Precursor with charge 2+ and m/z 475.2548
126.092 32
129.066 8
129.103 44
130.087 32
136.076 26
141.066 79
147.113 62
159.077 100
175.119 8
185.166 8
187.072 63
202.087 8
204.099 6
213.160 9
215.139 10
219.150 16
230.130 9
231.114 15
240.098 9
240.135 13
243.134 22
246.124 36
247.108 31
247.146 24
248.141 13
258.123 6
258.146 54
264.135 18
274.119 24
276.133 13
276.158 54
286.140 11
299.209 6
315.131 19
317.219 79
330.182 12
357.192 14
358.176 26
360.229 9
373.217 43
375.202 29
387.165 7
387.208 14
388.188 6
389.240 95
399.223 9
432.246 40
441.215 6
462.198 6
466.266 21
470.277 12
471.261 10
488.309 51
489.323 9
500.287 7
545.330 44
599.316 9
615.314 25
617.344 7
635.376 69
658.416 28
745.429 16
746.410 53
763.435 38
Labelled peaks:
| m/z | ion |
|---|---|
| 129.10 | y1-H2O |
| 130.09 | y1-NH3 |
| 147.11 | y1 |
| 159.08 | a2 |
| 185.17 | internal VL-CO |
| 187.07 | b2 |
| 213.16 | internal VL |
| 215.14 | internal LE-CO |
| 219.15 | internal FV-CO |
| 243.13 | internal LE |
| 247.15 | internal FV |
| 248.14 | internal QF-CO |
| 258.15 | y2-H2O |
| 276.13 | internal QF |
| 276.16 | y2 |
| 315.13 | b3 |
| 360.23 | internal FVL |
| 373.22 | y6-H2O 2+ |
| 375.20 | internal QFV |
| 389.24 | y3 |
| 462.20 | b4 |
| 488.31 | y4 |
| 635.38 | y5 |
| 745.43 | y6-H2O |
| 746.41 | y6-NH3 |
| 763.44 | y6 |
Proposed sequence: GEQFVLEK
Chance of being right: 99%
Could also be: -
Modified residues: none; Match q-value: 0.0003; Order not fixed by the main ion series: G1-E2

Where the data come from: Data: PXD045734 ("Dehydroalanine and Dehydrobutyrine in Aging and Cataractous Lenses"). Species: Homo sapiens. Proteolysis was carried out with trypsin. Instrument and fragmentation method: Q Exactive, HCD.